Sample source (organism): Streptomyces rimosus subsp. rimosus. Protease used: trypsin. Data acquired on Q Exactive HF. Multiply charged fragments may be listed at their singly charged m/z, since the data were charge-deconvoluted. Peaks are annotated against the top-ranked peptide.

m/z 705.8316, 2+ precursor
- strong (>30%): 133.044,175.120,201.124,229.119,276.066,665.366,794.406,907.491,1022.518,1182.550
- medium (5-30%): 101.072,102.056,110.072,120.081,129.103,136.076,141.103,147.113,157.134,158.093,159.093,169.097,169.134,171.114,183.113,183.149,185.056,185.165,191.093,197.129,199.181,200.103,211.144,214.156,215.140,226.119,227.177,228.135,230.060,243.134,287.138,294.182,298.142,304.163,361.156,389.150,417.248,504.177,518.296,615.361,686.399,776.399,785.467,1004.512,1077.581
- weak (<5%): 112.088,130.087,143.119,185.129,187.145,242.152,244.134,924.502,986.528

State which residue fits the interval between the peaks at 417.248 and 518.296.
The gap amounts to 101.048; the matching residue is threonine (T) at residue mass 101.048.

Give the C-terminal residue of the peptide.
R = arginine.

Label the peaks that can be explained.
* 175.120 = y1
* 304.163 = y2
* 417.248 = y3
* 518.296 = y4
* 665.366 = y5
* 794.406 = y6
* 907.491 = y7
* 1022.518 = y8
* 1182.550 = y9
* 229.119 = b2
* 389.150 = b3
* 504.177 = b4
* 158.093 = y1-NH3
* 287.138 = y2-NH3
* 776.399 = y6-H2O
* 1004.512 = y8-H2O
* 201.124 = a2
* 361.156 = a3
* 187.145 = int TI-CO
* 197.129 = int TI-H2O
* 215.140 = int TI
* 243.134 = int IE
* 276.066 = int C[Carbamidomethyl]D
* 102.056 = imm. E
* 112.088 = imm. R-NH3
* 120.081 = imm. F
* 133.044 = imm. C(cam)

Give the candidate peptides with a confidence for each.
1. DLC[Carbamidomethyl]DIEFTIER (prob. 99%)

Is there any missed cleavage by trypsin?
None were missed.